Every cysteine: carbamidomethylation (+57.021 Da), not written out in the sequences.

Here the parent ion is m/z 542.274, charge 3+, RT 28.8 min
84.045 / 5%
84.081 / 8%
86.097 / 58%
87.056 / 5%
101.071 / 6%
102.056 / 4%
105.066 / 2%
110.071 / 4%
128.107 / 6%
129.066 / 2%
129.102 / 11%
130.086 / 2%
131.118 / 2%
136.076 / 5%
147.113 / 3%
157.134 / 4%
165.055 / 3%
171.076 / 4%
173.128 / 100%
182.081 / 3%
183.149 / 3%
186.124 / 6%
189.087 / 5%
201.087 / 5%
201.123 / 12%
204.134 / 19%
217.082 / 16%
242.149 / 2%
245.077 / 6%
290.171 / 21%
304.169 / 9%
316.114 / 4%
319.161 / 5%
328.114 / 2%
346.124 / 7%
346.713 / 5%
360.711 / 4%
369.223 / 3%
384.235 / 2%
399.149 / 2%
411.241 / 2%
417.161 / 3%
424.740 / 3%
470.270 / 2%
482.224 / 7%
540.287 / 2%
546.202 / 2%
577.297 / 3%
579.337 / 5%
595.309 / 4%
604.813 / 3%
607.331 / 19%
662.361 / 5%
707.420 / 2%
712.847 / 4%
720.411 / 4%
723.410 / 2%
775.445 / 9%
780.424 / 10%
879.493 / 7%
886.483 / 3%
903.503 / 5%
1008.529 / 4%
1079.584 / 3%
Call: SITDEAEVGKIYDGK
Confidence in the match: high, 99%
Modifications: none
Explained intensity: 68%
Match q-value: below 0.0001
Protein's organism: Caulobacter vibrioides
Neutral mass: 1623.800 Da
Residues the ladder does not order: S1-I2, T3-D4
Peaks accounted for: Imm-E-18 84.045 | Imm-K-17 84.081 | Imm-L/I 86.097 | Imm-E 102.056 | y1-18 129.102 | y1-17 130.086 | Imm-Y 136.076 | y1 147.113 | a2 173.128 | y2-18 186.124 | internal TD-28 189.087 | internal EA 201.087 | b2 201.123 | y2 204.134 | internal TD 217.082 | internal DE 245.077 | internal DEA 316.114 | y3 319.161 | internal TDE-18 328.114 | internal TDE 346.124 | internal TDEA 417.161 | y4 482.224 | y10^2 540.287 | y5-18 577.297 | y5 595.309 | y11^2 604.813 | y13^2 712.847 | y6 723.410 | y7 780.424 | y8 879.493 | y9 1008.529

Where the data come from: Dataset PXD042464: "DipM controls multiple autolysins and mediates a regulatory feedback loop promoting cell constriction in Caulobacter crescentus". Species of origin: Caulobacter vibrioides. Conditions of this sample: strain: NA1000 derivative; material: cells; extract: anti-FLAG co-immunoprecipitation after formaldehyde crosslinking. Enzymatic digestion was performed using trypsin. Spectra from Q Exactive Plus, fragmentation method HCD.